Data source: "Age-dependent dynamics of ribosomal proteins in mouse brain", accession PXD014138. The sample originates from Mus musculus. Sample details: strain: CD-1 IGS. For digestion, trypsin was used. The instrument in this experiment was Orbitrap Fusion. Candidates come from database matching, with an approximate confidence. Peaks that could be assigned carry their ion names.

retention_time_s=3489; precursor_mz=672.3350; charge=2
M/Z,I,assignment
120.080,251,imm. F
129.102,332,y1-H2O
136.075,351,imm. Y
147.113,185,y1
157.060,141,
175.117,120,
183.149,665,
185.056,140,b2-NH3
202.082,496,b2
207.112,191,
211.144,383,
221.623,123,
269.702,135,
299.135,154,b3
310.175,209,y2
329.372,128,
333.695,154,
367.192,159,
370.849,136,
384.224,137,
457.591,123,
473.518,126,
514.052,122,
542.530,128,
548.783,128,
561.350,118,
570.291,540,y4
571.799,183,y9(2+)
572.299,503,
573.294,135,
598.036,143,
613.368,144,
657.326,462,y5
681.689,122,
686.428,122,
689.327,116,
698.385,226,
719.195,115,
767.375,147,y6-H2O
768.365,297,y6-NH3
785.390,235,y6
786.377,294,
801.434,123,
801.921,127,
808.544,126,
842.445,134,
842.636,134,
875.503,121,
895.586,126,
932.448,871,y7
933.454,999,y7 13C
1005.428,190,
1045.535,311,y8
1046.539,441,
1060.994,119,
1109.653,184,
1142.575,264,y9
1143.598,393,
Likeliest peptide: SNPLFQSPYYK
Confidence: 0.99
Mods: none | Elemental formula: C64H90N14O18 | Error: -0.2 ppm | Share of listed intensity explained: 47% | Cleavages seen: 8 of 10 | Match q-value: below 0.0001 | Stretches of unproven order: S1-N2, P8-Y9